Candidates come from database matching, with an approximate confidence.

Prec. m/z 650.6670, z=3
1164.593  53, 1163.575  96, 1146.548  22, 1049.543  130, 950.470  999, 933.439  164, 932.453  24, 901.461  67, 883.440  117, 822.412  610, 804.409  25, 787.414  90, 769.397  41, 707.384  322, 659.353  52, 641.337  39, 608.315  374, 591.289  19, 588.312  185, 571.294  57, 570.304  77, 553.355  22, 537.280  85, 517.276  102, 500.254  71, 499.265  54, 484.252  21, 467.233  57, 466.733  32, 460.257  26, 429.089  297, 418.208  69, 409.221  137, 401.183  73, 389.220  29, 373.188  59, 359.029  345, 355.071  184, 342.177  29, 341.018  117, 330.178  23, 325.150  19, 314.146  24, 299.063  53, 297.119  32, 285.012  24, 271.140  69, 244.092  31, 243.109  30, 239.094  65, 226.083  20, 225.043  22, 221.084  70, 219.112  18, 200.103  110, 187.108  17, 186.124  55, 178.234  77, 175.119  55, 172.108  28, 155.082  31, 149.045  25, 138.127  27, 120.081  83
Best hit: QAAFVAAQNVQDVAQSFR (0.99)
Modified residues: none
Elemental formula: C85H132N26O27
Monoisotopic mass: 1948.9755 Da
Precursor error: +1.9 ppm
From protein: Survival of motor neuron-related-splicing factor 30 (LOC113508535, A0A7E5X4V4)
Protein positions: 526-543
Taxon: Trichoplusia ni
Residues whose order the peaks leave open: Q1-A2, S16-F17
Ions assigned: 120.081: immonium F; 172.108: a2; 175.119: y1; 200.103: b2; 219.112: AF internal; 243.109: QN internal; 244.092: QD internal; 271.140: b3; 314.146: AQN internal; 342.177: QNV internal; 389.220: AAFV internal; 401.183: b4-NH3; 409.221: y3; 418.208: b4; 466.733: y8-H2O^2+; 499.265: b5-H2O; 500.254: b5-NH3; 517.276: b5; 537.280: y4; 570.304: b6-H2O; 571.294: b6-NH3; 588.312: b6; 591.289: y5-NH3; 608.315: y5; 641.337: b7-H2O; 659.353: b7; 707.384: y6; 769.397: b8-H2O; 787.414: b8; 804.409: y7-H2O; 822.412: y7; 883.440: b9-H2O; 901.461: b9; 932.453: y8-H2O; 933.439: y8-NH3; 950.470: y8; 1049.543: y9; 1146.548: y10-NH3; 1163.575: y10

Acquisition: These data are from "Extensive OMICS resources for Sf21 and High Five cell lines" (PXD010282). Species listed for the study: Spodoptera frugiperda and Trichoplusia ni. Sample conditions: strain: High Five; material: cells; extract: tryptic peptides, high pH reversed-phase prefractionated; method: MaxQuant Andromeda peak list, HCD FTMS. The digestion used trypsin. Charge deconvolution was applied to those fragments whose charge was readable.